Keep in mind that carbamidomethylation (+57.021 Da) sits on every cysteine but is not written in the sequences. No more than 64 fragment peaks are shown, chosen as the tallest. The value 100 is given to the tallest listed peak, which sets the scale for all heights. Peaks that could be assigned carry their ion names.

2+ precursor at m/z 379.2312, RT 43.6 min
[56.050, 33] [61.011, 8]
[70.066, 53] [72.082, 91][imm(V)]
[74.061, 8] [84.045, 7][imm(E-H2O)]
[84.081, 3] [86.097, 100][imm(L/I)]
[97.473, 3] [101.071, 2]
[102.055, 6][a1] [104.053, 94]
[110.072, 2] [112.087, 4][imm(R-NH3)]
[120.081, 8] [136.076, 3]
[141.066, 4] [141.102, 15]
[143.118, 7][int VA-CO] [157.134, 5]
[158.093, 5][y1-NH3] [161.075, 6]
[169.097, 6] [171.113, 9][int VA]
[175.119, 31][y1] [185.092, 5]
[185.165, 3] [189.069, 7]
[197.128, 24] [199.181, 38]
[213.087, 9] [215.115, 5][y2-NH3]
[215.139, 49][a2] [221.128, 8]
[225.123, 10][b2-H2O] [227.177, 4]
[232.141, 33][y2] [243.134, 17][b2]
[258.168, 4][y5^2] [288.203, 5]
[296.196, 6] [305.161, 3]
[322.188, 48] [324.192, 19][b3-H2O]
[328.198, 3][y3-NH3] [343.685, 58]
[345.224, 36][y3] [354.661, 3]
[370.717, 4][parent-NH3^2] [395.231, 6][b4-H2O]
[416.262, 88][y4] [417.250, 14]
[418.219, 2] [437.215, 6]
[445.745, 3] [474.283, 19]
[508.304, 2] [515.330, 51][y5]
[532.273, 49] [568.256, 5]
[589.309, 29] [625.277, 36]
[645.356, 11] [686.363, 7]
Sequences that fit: {"ELVALGR": "98%"}
Chemical formula: C33H60N10O10; Calculated mass: 756.4494 Da; Mass error: -2.0 ppm; Explained intensity: 47%; Protein: Isoleucine--tRNA ligase (ileS, A0A3G8M7B3); Neutral mass: 756.448 Da; Stretches of unproven order: E1-L2

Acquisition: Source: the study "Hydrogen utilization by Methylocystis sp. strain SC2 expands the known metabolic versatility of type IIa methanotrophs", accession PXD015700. The sample derives from Methylocystis hydrogenophila. Sample conditions: strain: SC2; material: cells. Digestion of the proteins employed trypsin. Instrument of acquisition: Q Exactive.